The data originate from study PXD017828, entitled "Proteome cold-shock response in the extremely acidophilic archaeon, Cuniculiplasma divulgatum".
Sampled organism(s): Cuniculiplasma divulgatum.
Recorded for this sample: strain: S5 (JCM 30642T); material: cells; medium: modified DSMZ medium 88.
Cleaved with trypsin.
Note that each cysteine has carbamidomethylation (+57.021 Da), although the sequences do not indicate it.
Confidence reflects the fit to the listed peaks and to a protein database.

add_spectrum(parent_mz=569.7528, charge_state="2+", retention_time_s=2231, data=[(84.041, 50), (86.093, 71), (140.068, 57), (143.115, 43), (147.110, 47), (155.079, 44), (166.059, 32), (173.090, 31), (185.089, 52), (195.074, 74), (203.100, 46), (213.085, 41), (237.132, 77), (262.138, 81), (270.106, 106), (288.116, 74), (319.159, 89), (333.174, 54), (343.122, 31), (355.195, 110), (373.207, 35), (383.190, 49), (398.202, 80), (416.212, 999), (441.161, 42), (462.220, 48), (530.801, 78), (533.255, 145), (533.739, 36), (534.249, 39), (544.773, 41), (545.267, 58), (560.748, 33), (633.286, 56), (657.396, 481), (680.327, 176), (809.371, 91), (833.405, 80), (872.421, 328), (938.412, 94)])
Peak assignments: 147.110 y1+ +K, 262.138 y2+ +D, 333.174 y3+ +A, 462.220 y4+ +E, 533.255 y5+ +A, 680.327 y6+ +F, 809.371 y7+ +E, 938.412 y8+ +E, 441.161 b4-H2O+, 173.090 a2+, 560.748 precursor-H2O++
First choice: EAEEFAEADK
Match confidence: good, 90%
Modified residues: none
Elemental formula: C48H71N11O21
Calculated monoisotopic mass: 1137.4826 Da
Explained intensity: 20%
Bonds covered: 8 of 9
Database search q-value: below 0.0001
Source protein: Chaperone protein DnaK (dnaK, A0A1N5UXW8)
Residues: 494-503
Taxon: Cuniculiplasma divulgatum